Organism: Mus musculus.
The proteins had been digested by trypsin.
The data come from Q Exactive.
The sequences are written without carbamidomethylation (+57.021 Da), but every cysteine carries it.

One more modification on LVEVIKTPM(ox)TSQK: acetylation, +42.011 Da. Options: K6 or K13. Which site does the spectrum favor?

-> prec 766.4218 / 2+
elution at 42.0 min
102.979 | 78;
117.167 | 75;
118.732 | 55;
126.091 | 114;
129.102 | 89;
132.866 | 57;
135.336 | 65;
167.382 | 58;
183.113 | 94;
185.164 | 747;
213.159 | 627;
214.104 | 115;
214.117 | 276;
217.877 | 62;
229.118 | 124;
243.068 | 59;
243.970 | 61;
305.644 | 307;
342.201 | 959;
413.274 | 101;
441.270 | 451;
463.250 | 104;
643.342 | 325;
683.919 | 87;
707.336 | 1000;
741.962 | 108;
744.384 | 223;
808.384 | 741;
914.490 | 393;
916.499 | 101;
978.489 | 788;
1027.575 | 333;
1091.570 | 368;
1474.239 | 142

The ion evidence from y4 at 463.250, y6 at 707.336 and y7 at 808.384 matches a modified K6 and not a modification on K13. It is on K6, making the peptide LVEVIK(ac)TPM(ox)TSQK.

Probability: 0.98
Fragment assignments:
| m/z | ion |
|---|---|
| 126.091 | imm(K(ac)-NH3) |
| 129.102 | y1-H2O |
| 185.164 | a2 |
| 213.159 | b2 |
| 229.118 | internal VE |
| 342.201 | b3 |
| 413.274 | a4 |
| 441.270 | b4 |
| 463.250 | y4 |
| 643.342 | y6-CH4SO |
| 707.336 | y6 |
| 744.384 | y7-CH4SO |
| 808.384 | y7 |
| 914.490 | y8-CH4SO |
| 978.489 | y8 |
| 1027.575 | y9-CH4SO |
| 1091.570 | y9 |